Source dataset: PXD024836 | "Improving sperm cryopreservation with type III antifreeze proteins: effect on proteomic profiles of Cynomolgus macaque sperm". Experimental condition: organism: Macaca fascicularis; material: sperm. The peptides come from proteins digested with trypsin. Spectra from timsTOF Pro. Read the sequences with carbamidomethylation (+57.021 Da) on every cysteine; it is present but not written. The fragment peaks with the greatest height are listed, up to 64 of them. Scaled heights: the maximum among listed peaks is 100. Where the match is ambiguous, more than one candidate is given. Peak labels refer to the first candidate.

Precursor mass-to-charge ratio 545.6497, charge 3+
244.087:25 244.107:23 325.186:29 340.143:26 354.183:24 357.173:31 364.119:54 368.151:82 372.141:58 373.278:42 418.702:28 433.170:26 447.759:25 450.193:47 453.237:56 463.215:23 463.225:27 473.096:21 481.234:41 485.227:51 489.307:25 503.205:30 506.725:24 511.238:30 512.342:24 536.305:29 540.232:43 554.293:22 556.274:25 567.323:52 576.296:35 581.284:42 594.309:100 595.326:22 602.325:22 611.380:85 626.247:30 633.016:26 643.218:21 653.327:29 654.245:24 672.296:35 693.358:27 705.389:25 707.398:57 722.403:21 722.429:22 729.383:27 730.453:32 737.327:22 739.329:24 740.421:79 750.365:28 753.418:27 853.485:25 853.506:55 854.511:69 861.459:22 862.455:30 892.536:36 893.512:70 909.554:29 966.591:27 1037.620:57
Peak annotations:
m/z 340.14: b3-NH3
m/z 357.17: b3
m/z 368.15: int ETH
m/z 373.28: y3
m/z 481.23: int LETH
m/z 485.23: b4
m/z 581.28: b5-NH3
m/z 611.38: y5
m/z 722.40: y6-H2O
m/z 740.42: y6
m/z 853.51: y7
m/z 966.59: y8
m/z 1037.62: y9
Best candidate: INEQLALLETHLLK 0.99
Mods: none; Calculated mass: 1633.9403 Da; Mass error: -8.0 ppm; Matched intensity: 28%